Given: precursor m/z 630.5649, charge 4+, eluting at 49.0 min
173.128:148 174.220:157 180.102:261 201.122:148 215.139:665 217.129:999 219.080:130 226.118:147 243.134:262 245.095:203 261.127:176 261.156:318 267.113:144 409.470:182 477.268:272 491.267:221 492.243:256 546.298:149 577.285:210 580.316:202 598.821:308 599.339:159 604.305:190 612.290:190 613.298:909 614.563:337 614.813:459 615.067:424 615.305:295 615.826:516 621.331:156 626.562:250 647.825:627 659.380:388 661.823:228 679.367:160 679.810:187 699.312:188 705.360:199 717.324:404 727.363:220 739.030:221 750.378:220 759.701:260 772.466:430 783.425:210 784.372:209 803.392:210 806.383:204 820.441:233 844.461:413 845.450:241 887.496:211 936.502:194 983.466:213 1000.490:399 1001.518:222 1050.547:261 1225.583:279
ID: LEQFRVAHEDPM[Oxidation]YDIIRENK
Posterior probability: 99%
Alternatives: none in contention
Calculated monoisotopic mass: 2518.2275 Da | Mass error: +1.2 ppm | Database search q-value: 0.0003 | Precursor neutral mass: 2518.230 Da
Fragment annotation: 215.139: a2+ | 243.134: b2+ | 261.156: y2+ | 491.267: b8++ | 546.298: y4+ | 604.305: b10-H2O++ | 613.298: b10++ | 614.563: p-CH4SO++++ | 614.813: p-CH4SO++++ M+1 | 615.067: p-CH4SO++++ M+2 | 615.826: y10-CH4SO++ | 647.825: y10++ | 659.380: y5+ | 661.823: b11++ | 759.701: y18+++ | 772.466: y6+ | 844.461: b7+ | 887.496: y7+ | 1050.547: y8+ | 1225.583: b10+

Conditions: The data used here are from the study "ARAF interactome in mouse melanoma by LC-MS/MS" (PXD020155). organism=Mus musculus. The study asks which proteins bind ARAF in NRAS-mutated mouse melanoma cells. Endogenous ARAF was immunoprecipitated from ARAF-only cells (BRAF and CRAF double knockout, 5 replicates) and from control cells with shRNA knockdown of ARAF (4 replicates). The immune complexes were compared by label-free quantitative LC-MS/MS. Sample details: strain: NRAS-mutated mouse melanoma cells; material: cultured melanoma cells; medium: HAM F-12 with 10% fetal bovine serum; extract: anti-ARAF immunoprecipitation, on-bead tryptic digest. The protease here was trypsin. Mass spectrometer: Q Exactive HF-X. Fragmentation method: HCD.